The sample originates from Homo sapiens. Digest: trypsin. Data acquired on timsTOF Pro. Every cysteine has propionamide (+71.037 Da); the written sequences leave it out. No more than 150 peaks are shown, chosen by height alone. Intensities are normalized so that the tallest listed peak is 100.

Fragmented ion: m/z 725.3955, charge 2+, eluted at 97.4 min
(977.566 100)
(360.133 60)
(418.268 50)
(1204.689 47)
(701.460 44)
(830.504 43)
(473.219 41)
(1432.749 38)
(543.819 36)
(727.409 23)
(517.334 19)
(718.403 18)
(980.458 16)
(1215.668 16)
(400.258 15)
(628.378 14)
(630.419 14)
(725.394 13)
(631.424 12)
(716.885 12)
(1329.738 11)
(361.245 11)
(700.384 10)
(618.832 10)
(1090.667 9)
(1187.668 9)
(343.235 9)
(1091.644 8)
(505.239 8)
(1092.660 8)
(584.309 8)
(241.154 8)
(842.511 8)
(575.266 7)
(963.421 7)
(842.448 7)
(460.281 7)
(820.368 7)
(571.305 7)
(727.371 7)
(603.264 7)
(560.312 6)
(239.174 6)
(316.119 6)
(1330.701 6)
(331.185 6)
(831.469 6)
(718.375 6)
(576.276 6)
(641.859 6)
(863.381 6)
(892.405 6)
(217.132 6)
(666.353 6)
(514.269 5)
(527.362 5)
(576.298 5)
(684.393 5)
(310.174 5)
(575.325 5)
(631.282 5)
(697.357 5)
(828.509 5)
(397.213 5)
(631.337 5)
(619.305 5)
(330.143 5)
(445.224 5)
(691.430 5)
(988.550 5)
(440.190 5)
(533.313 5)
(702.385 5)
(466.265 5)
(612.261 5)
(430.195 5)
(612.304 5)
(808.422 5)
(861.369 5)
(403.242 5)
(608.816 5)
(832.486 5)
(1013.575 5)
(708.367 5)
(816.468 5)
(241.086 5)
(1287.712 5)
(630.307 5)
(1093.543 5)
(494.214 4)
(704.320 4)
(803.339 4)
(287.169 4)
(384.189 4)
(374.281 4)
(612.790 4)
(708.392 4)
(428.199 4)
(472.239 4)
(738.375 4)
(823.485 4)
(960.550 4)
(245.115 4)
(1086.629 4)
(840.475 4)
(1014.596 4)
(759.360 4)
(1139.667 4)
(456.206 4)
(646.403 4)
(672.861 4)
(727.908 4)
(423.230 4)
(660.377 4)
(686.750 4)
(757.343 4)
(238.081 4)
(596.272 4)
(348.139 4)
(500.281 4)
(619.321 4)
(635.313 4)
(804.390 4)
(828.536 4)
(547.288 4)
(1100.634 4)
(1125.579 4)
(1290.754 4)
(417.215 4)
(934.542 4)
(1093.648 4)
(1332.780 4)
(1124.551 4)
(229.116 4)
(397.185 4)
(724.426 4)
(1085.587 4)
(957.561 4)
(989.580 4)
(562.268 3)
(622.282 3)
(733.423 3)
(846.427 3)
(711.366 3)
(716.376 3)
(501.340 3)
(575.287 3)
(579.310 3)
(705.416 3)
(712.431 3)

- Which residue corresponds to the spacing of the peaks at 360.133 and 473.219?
  A residue mass of 113.084, that of leucine or isoleucine (L/I), matches the observed gap of 113.086.

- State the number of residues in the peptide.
  13 amino acid residues.

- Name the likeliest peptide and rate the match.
  CANLFEALVGTLK, probability 99%

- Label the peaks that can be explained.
  343.235: y3-H2O+ | 360.133: b3+ | 361.245: y3+ | 400.258: y4-H2O+ | 418.268: y4+ | 445.224: a4+ | 473.219: b4+ | 517.334: y5+ | 603.264: b5-NH3+ | 630.419: y6+ | 701.460: y7+ | 716.376: prec-H2O++ | 716.885: prec-NH3++ | 725.394: prec++ | 803.339: b7-NH3+ | 820.368: b7+ | 830.504: y8+ | 960.550: y9-NH3+ | 977.566: y9+ | 1090.667: y10+ | 1187.668: y11-NH3+ | 1204.689: y11+

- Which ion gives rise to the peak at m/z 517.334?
  m/z 517.334, ion y5+, the last 5 residues (VGTLK), charge 1+.